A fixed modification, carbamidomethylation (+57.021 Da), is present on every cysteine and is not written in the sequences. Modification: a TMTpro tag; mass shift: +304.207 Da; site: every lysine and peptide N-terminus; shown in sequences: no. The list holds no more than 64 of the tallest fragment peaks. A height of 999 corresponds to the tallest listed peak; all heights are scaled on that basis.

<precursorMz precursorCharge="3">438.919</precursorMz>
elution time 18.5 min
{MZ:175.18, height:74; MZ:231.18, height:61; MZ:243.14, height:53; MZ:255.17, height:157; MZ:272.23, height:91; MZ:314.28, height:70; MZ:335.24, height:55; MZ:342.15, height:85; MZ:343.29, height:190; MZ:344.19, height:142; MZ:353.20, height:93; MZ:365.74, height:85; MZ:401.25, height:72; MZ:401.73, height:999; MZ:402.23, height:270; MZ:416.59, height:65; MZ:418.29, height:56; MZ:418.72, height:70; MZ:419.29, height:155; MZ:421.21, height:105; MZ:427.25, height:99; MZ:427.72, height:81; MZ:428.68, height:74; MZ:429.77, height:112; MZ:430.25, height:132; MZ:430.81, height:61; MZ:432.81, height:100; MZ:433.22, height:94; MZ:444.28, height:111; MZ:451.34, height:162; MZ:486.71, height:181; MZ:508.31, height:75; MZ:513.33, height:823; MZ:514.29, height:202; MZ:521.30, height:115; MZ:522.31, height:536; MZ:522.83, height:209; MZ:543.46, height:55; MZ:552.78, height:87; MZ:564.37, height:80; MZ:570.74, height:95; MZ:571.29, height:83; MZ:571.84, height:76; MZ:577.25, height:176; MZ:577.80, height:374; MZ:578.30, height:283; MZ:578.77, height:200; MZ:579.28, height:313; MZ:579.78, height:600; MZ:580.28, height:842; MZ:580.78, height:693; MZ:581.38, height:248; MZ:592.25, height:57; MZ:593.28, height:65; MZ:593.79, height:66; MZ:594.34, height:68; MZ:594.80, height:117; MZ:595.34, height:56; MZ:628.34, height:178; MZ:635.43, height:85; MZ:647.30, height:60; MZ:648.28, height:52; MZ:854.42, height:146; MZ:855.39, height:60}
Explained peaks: 175.18 is y1 | 231.18 is b1++ | 255.17 is y2-NH3 | 272.23 is y2 | 343.29 is y3 | 401.73 is b4++ | 427.72 is y8++ | 486.71 is b6++ | 513.33 is y5 | 514.29 is y5 isotope | 522.31 is b7++ | 570.74 is b8++ | 628.34 is y6 | 854.42 is y8 | 855.39 is y8 isotope
Candidate: RPEDAVAPR - very strong, 99%
Molecular formula: C50[13C]7H96N16[15N]2O17 | Calculated monoisotopic mass: 1313.7376 Da | Matched intensity: 34% | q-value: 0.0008 | Protein: Lck-interacting transmembrane adapter 1 (LIME1, Q9H400) | Residues: 33-41 | Organism: Homo sapiens | Order not shown by the fragments: P2-E3, A5-V6

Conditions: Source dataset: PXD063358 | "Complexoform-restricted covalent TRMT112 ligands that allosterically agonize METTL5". Organism: Homo sapiens. The sample: strain: Ramos; material: cells; extract: streptavidin enrichment of probe-labelled proteins (protein-directed ABPP); method: TMT multiplex, MS3, Orbitrap; multiplexed conditions: DMSO or competitors FWG-1A, FWG-1B, FWG-2A, FWG-2B (50 µM, 3 h) followed by alkyne probes FWG-3A, FWG-3B, FWG-4A, FWG-4B (10 µM, 1 h); fraction: 04. enzyme=trypsin. These are CID spectra. Low-resolution MS/MS; allow 0.5 m/z on fragment masses.